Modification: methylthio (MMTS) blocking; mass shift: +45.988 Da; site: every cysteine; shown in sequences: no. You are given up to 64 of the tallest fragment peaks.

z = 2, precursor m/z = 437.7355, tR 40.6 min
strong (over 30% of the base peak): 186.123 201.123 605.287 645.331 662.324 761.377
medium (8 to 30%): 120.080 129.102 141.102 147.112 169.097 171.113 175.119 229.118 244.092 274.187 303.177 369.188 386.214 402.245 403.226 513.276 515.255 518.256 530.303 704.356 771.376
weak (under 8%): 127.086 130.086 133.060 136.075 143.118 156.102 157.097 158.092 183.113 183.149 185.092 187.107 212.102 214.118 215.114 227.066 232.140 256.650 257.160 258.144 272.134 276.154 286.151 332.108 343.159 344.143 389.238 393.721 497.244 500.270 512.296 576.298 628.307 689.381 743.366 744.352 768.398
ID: IGVSDEVR
Reliability: firm
Modified residues: none
Calculated mass: 873.4556 Da
Precursor mass error: +1.0 ppm
Explained intensity: 33%
Backbone bonds with an ion: 7 of 7
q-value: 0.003
Protein match: Uncharacterized protein (AXG93_399s1250, A0A176WL04)
Position in protein: 1624-1631
Species: Marchantia polymorpha
Precursor neutral mass: 873.456 Da
Ion assignments:
175.119,y1 +R
274.187,y2 +V
403.226,y3 +E
518.256,y4 +D
605.287,y5 +S
704.356,y6 +V
761.377,y7 +G
171.113,b2 +IG
158.092,y1-NH3
257.160,y2-NH3
743.366,y7-H2O
744.352,y7-NH3
143.118,a2
332.108,SDE internal
344.143,DEV internal

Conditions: The sample under study is from Marchantia polymorpha. The digest was prepared with trypsin. Instrument and fragmentation method: Orbitrap Exploris 480, HCD.